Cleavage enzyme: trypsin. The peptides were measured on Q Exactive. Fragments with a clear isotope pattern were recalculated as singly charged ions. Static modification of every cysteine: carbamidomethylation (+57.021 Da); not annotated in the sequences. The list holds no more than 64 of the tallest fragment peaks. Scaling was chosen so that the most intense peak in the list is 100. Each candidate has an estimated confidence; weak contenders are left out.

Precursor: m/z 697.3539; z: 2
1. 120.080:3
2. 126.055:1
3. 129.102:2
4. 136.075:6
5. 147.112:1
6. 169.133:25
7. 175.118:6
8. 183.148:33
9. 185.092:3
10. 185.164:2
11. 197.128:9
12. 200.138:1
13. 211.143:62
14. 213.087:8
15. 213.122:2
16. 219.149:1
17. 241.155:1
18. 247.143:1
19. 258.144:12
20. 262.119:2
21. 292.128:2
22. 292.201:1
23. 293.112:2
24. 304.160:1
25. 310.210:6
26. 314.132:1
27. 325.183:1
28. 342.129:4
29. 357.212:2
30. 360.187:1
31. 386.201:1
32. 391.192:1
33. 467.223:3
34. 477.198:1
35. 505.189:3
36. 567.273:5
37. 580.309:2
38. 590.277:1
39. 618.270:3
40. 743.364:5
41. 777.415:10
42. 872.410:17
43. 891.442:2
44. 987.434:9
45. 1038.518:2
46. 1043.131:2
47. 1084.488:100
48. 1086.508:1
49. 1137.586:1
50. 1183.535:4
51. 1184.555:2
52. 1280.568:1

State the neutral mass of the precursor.
1392.693 Da; that is (m/z − 1.00728) times 2.

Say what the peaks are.
175.118 y1+
304.160 y2+
467.223 y3+
580.309 y4+
743.364 y5+
872.410 y6+
987.434 y7+
1084.488 y8+
211.143 b2+
310.210 b3+
292.201 b3-H2O+
183.148 a2+
169.133 internal PV-CO
185.092 internal PD-CO
197.128 internal PV
213.087 internal PD
293.112 internal EY
342.129 internal PDE
505.189 internal PDEY
618.270 internal PDEYL
136.075 imm. Y

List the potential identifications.
LPVPDEYLYER
Confidence in the match: 99%

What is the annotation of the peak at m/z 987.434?
Ion y7+ is the peak at m/z 987.434: the last 7 residues (DEYLYER), charge 1+.

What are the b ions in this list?
b2 and b3.

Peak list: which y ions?
y1, y2, y3, y4, y5, y6, y7 and y8.

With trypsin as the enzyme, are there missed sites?
Count: 0.